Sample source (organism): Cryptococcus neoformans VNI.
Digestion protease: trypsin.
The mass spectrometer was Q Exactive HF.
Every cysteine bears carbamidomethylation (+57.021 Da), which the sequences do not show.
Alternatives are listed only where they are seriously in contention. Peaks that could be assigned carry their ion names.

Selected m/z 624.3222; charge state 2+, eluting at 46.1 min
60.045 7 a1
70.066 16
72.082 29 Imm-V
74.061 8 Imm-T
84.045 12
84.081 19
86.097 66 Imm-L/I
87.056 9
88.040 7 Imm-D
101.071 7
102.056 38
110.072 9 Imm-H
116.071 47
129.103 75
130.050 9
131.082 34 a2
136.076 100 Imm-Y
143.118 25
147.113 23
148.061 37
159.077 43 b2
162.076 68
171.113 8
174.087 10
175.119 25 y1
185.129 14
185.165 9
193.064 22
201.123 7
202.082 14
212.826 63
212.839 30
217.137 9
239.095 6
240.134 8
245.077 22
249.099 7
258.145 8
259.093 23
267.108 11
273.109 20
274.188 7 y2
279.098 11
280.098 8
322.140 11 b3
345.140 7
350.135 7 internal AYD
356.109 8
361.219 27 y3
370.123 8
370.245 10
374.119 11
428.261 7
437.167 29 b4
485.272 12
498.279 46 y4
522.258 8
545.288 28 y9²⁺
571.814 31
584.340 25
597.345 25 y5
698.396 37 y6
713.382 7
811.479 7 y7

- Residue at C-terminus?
  R (arginine).

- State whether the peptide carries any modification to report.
  Modifications to report: none.

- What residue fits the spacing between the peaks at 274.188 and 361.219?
  With a residue mass of 87.032, serine (S) matches the gap of 87.031.

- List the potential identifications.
  SAYDLTVHSVR - 0.99

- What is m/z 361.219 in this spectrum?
  The ion y3 gives the peak at m/z 361.219; it corresponds to the last 3 residues (SVR), charge 1+.